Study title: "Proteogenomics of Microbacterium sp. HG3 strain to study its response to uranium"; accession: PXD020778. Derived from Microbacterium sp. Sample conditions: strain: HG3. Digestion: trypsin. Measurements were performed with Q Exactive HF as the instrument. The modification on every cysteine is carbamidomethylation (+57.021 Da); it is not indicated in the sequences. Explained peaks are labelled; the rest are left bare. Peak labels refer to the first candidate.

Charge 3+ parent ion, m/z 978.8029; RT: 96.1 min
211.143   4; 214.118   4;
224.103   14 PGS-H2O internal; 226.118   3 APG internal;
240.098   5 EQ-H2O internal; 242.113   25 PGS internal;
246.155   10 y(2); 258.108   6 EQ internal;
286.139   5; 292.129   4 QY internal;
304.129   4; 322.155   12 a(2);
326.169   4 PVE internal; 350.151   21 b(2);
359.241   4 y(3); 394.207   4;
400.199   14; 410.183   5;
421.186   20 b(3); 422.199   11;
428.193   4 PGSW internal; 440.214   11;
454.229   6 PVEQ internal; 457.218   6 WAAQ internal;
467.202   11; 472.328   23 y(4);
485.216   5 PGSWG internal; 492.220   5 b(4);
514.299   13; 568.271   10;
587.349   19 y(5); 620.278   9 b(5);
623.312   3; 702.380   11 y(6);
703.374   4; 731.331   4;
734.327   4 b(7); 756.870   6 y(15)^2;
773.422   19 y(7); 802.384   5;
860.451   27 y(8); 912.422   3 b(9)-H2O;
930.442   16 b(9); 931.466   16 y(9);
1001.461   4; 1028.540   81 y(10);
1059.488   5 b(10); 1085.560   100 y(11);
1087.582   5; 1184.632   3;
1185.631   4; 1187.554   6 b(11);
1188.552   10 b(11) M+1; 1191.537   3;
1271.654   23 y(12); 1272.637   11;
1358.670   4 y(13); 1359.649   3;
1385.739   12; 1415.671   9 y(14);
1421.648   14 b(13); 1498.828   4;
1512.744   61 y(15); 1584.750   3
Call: YWAAQGGPVEQYAPGSWGPASADDLLAR at M+1 (fairly high, 90%)
Elemental formula: C133H189N35O41; Calculated monoisotopic mass: 2932.3780 Da; Bond coverage: 22 of 27; Measured neutral mass: 2933.387 Da (M+1 peak); Stretches of unproven order: Y1-W2, P8-V9, Y12-A13, A27-R28